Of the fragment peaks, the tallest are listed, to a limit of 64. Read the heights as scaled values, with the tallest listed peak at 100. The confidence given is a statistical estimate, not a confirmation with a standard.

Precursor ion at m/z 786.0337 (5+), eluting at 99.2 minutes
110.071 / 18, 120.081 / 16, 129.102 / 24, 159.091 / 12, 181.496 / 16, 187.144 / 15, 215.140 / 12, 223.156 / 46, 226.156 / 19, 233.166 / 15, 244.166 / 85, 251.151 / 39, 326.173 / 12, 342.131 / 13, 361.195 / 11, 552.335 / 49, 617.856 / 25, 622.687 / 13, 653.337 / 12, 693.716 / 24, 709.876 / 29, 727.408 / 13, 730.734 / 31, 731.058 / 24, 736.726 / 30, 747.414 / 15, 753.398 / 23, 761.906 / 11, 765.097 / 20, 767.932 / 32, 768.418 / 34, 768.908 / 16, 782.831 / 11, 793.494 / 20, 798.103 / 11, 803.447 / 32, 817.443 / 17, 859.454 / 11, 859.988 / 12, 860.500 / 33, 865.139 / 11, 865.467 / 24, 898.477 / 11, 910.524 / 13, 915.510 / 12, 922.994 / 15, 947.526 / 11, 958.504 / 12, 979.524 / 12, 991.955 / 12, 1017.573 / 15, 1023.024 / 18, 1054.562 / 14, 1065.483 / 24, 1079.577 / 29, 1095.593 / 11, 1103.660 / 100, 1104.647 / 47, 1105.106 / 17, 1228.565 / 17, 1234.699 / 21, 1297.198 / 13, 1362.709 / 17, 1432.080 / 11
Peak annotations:
244.166	y_2 +PK
793.494	y_7
1103.660	y_10 +PNV
552.335	y_10^2
1234.699	y_11 +M
617.856	y_11^2
767.932	y_15^2
803.447	y_16^2 +A
859.988	y_17^2 +I
910.524	y_18^2 +T
765.097	y_23^3
251.151	b_2 +HI
653.337	b_11^2
709.876	b_12^2 +L
753.398	b_13^2 +S
817.443	b_14^2 +K
947.526	b_16^2 +FL
736.726	b_20^3
798.103	b_22^3 +IA
1297.198	b_25^2 +SGG
865.139	b_25^3
129.102	y_1-H2O
226.156	y_2-H2O
361.195	b_3-H2O
915.510	b_8-NH3
1095.593	b_20-H2O^2
223.156	a_2
187.144	internal TI-CO
215.140	internal TI
110.071	H immonium
120.081	F immonium
865.467	b_25^3 isotope
Suggested sequence: HIQLAVRNDEELSKFLGGVTIASGGVMPNVHSVLLPK, probability 0.90
Molecular formula: C175H289N49O51S
Mass error: +1.9 ppm
Backbone bonds with an ion: 15 of 36
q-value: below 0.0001
Protein: Histone H2A (TGME49_261250, A0A125YX75)
Protein's organism: Toxoplasma gondii
Precursor neutral mass: 3925.132 Da

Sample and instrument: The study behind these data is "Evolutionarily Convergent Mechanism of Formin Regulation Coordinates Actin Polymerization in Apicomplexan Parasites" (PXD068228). Species of origin: Toxoplasma gondii ME49. Sample details: strain: ME49; extract: in-gel tryptic digest. The protease here was trypsin. The measurements were made on Orbitrap Eclipse.